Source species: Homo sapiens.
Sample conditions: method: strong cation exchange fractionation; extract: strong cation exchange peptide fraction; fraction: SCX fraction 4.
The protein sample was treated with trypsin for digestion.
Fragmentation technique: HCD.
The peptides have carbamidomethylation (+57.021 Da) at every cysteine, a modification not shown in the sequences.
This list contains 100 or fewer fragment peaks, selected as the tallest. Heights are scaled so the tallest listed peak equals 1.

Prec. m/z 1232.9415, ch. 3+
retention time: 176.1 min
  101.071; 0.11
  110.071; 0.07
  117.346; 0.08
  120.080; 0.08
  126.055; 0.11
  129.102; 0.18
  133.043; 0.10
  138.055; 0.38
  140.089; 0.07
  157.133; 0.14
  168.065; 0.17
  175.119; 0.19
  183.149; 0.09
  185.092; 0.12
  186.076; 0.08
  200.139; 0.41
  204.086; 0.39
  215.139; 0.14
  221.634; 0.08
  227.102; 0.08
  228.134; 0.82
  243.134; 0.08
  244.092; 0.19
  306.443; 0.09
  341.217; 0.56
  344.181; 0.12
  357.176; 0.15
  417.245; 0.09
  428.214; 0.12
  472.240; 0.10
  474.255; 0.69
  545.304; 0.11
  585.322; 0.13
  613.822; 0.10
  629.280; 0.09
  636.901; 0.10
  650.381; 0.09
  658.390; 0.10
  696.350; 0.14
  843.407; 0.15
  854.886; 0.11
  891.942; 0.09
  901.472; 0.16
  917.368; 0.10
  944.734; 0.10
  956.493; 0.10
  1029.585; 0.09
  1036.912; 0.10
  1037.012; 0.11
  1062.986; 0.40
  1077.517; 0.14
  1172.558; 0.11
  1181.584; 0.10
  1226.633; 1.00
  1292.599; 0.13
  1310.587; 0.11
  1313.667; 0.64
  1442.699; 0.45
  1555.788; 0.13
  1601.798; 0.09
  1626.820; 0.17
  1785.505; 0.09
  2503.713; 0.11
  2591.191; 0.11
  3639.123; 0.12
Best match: TLQELEELQNDSEAIDQLALESPEVQDLQLER via the M+1 peak
Est. probability: 0.60
Lower-ranked matches: TLQELEELQN(+0.98)DSEAIDQLALESPEVQDLQLER [0.10]; TLQELEELQNDSEAIDQ(+0.98)LALESPEVQDLQLER [0.05]; TLQELEELQ(+0.98)NDSEAIDQLALESPEVQDLQLER [0.05]
Protein match: Vacuolar protein sorting-associated protein 37C (VPS37C, A5D8V6)
Protein positions: 8-39
Neutral mass: 3695.803 Da (M+1 peak)
Fragment ions, assuming the first: y1 175.119 | y3 417.245 | y4 545.304 | y5 658.390 | y7 901.472 | y10 1226.633 | y10²⁺ 613.822 | y11 1313.667 | y12 1442.699 | y13 1555.788 | y14 1626.820 | b2 215.139 | b4 472.240 | b5 585.322 | b7 843.407 | b8 956.493 | b6-H2O 696.350 | internal IDQ 357.176 | internal AIDQ 428.214 | immonium Q 101.071